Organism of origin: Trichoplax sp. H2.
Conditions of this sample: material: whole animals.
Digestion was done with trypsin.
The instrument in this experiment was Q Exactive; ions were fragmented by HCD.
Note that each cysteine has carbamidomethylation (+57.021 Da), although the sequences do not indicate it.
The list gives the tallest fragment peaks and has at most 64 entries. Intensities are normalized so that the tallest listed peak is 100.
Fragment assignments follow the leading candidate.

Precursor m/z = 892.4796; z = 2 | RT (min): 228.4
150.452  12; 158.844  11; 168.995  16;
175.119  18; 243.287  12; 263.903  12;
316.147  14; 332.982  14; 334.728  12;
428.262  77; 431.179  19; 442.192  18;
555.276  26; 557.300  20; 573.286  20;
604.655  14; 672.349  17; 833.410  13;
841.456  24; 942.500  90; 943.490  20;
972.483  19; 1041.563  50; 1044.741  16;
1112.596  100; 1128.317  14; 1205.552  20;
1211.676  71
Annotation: 175.119: y1; 428.262: y4; 442.192: b5-18; 555.276: b6-18; 557.300: y5; 573.286: b6; 672.349: b7; 841.456: y8; 942.500: y9; 1041.563: y10; 1112.596: y11; 1211.676: y12
Sequences that fit:
1) AADTTLVAVTANVEPVGR | fairly high
Calculated mass: 1782.9476 Da
Precursor mass error: -1.6 ppm
Cleavages seen: 8 of 17
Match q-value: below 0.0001
Protein: G protein beta 1 subunit (TRIADDRAFT_64010, B3RZG6)
Neutral mass: 1782.945 Da
Residues the ladder does not order: A1-L6, A11-V13, P15-G17